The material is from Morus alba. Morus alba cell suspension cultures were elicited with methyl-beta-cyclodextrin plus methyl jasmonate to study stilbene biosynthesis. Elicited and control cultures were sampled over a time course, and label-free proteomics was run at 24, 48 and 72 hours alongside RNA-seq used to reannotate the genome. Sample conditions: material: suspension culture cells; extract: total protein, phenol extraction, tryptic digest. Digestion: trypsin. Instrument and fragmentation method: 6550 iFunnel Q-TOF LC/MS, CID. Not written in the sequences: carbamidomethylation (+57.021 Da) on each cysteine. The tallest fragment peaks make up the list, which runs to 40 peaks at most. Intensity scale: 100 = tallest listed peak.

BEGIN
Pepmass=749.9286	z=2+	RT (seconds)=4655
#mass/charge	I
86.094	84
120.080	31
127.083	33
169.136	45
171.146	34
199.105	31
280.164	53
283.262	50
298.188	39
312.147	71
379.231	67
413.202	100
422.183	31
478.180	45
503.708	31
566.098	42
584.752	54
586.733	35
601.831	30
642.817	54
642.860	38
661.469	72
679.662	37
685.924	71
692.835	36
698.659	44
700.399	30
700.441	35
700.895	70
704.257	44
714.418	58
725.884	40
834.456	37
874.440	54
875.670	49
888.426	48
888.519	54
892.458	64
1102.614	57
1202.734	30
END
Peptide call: VPTVN[+0.9840]VSVVDLTVR 60%; alternatively none of these 40%
Neutral mass: 1497.843 Da
Peak identities: {"y8": 888.519, "y10": 1102.614, "y13^2": 700.399, "y12-18^2": 642.860, "b3-18": 280.164, "b4-18": 379.231, "a2": 169.136, "int. PTVN[+0.9840]": 413.202, "immonium L/I": 86.094}